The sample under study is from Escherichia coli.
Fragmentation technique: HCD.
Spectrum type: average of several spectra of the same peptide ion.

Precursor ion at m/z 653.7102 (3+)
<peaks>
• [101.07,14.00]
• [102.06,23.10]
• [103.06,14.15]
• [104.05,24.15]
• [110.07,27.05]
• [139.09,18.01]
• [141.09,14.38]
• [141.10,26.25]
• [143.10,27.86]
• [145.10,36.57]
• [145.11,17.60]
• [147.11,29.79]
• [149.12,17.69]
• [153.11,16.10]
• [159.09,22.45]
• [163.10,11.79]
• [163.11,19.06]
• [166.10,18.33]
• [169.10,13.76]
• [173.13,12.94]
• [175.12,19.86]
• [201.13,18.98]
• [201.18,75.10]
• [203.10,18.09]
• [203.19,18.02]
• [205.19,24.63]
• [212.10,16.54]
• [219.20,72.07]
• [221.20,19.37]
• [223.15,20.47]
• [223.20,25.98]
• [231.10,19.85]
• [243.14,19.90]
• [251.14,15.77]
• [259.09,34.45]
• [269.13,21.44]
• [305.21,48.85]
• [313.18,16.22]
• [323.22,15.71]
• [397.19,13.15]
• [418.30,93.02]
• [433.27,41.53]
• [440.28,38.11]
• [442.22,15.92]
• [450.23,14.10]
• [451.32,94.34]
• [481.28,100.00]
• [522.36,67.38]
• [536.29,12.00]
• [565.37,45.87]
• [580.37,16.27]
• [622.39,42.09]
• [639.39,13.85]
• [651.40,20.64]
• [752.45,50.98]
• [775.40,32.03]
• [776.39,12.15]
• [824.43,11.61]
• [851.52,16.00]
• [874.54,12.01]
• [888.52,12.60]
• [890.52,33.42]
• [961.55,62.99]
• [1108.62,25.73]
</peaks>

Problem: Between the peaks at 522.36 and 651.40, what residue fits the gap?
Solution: Here the gap is 129.04, a match for glutamate (E) with its residue mass of 129.04.

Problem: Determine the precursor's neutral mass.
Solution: A neutral mass of 1958.109 Da follows from (m/z − 1.00728) × 3.

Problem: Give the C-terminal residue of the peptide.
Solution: Lysine (K)

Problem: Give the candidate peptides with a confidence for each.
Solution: (itraq8)-IFGPGNAFVTEAK(itraq8) (confidence 0.99)

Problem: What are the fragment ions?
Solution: 451.32 y1 +K(itraq8), 522.36 y2 +A, 651.40 y3 +E, 752.45 y4 +T, 851.52 y5 +V, 418.30 b1 +(itraq8)-I, 565.37 b2 +F, 622.39 b3 +G, 890.52 b6 +PGN, 961.55 b7 +A, 1108.62 b8 +F, 212.10 internal GPG, 269.13 internal PGN, 102.06 Imm-E, 305.21 cleaved tag

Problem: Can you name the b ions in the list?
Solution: b1, b2, b3, b6, b7 and b8.